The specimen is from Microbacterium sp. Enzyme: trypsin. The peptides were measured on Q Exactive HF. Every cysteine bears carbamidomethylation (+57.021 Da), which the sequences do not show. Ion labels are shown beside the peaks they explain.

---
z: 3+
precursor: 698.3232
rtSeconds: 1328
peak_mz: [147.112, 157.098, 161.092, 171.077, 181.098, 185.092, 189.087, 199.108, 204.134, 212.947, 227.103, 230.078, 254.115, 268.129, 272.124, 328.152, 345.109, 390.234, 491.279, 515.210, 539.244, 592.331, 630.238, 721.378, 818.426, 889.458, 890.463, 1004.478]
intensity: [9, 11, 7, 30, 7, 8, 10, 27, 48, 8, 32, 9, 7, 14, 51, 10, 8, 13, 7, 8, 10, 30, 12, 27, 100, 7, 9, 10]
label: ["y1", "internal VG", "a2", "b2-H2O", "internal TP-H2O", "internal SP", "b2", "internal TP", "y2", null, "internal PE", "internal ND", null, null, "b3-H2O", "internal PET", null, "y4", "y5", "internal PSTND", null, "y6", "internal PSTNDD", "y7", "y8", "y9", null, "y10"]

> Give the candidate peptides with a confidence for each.
STTPTSPSTNDDAPETTSVGK - 0.99

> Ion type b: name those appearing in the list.
b2.

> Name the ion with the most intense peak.
m/z 818.426 is assigned as y8, that is, the last 8 residues (PETTSVGK), charge 1+.

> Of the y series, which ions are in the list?
y1, y2, y4, y5, y6, y7, y8, y9 and y10.